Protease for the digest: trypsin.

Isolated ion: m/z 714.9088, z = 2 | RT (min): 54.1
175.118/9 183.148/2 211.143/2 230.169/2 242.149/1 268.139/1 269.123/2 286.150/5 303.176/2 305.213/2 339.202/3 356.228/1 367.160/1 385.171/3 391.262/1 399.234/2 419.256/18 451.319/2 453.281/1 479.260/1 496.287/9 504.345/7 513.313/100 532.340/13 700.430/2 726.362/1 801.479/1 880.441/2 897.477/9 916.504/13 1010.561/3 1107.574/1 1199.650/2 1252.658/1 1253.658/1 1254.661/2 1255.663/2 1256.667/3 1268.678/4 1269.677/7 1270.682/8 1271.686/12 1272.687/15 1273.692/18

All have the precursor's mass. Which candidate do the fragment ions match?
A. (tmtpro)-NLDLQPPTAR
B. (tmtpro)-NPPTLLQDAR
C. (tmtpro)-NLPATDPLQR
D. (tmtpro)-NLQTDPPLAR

Answer: C ((tmtpro)-NLPATDPLQR). Matches among the b and y ions: 5 for A, 3 for B, 10 for C and 5 for D.

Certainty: secure, 99%
What each peak is: 513.313 -> y4, 419.256 -> b1, 916.504 -> b6, 532.340 -> b2, 175.118 -> y1, 897.477 -> y8, 496.287 -> y4-NH3, 504.345 -> a2, 286.150 -> y2-NH3, 339.202 -> PLQ internal, 385.171 -> PATD internal, 1010.561 -> y9, 305.213 -> cleaved tag, 183.148 -> LP-CO internal, 700.430 -> b4, 211.143 -> LP internal, 399.234 -> y3-NH3, 303.176 -> y2, 391.262 -> a1, 801.479 -> b5, 242.149 -> LQ internal